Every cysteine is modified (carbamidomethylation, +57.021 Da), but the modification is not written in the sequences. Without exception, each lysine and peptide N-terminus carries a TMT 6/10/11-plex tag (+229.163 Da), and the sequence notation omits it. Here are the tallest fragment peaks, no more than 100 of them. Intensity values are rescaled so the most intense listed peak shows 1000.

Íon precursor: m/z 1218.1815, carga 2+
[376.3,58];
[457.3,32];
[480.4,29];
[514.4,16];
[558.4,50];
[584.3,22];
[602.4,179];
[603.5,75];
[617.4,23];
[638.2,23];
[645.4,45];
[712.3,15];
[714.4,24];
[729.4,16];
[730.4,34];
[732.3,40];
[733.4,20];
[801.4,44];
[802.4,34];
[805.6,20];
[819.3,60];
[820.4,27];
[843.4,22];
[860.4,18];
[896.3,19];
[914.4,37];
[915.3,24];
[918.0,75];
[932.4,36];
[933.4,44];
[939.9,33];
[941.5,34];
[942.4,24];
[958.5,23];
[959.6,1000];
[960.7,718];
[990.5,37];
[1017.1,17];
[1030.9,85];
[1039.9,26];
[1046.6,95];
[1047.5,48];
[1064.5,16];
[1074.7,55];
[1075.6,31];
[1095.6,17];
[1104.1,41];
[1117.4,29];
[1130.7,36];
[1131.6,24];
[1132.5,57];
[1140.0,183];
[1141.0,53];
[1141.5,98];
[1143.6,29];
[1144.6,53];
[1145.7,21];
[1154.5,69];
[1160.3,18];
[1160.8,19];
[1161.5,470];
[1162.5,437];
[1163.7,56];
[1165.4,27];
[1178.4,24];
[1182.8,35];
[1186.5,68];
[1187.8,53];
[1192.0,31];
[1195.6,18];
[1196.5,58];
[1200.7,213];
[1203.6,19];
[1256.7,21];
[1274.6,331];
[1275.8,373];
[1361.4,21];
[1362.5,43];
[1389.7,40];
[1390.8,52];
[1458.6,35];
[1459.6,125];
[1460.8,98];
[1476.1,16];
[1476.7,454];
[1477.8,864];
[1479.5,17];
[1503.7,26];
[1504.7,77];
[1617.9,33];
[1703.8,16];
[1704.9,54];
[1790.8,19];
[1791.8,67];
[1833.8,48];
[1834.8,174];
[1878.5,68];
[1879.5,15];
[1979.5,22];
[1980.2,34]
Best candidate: NLTSSSLNDISDKPEK (0.99)
Formula: C96[13C]12H182N23[15N]3O36; Mass error: -1.6 ppm; Share of listed intensity explained: 54%; Backbone bonds with an ion: 12 of 15; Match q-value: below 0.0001; Source protein: Electrogenic sodium bicarbonate cotransporter 1 (Slc4a4, O88343); Species: Mus musculus; Measured neutral mass: 2434.348 Da
Identified fragments: 376.3 -> y1+, 602.4 -> y3+, 959.6 -> y4+, 1074.7 -> y5+, 1389.7 -> y8+, 457.3 -> b2+, 558.4 -> b3+, 645.4 -> b4+, 732.3 -> b5+, 819.3 -> b6+, 932.4 -> b7+, 1161.5 -> b9+, 1476.7 -> b12+, 1030.9 -> b15++, 584.3 -> y3-H2O+, 941.5 -> y4-H2O+, 714.4 -> b5-H2O+, 801.4 -> b6-H2O+, 914.4 -> b7-H2O+, 1459.6 -> b12-NH3+, 617.4 -> a4+, 1046.6 -> y15++ or b8+, 1274.6 -> b10+ or y7+, 603.5 -> y3+ isotope, 733.4 -> b5+ isotope, 820.4 -> b6+ isotope, 915.3 -> b7-H2O+ isotope, 942.4 -> y4-H2O+ isotope, 960.7 -> y4+ isotope, 1075.6 -> y5+ isotope, 1162.5 -> b9+ isotope, 1460.8 -> b12-NH3+ isotope

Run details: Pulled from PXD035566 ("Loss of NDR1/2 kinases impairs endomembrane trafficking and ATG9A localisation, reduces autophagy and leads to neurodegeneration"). The sample originates from Mus musculus. Hippocampus lysis, trypsin digestion, TMT 10-plex labelling, pooling, C18 cleanup, sequential TiO2/Fe-NTA phosphoenrichment (flow-through for total proteome), high-pH reversed-phase fractionation; DDA on Orbitrap Eclipse with HCD MS2 or SPS MS3. The sample: strain: C57BL/6J background; material: hippocampus; time: postnatal day 20; extract: total proteome (phospho-enrichment flow-through), high-pH reversed-phase fraction; tmt mix: 5 control and 5 Ndr1/2 double knockout hippocampi; fraction: high-pH fraction 4. Protease used: trypsin. Fragment spectra were generated by CID and measured on Orbitrap Eclipse. Expect fragment mass errors of up to 0.5 m/z.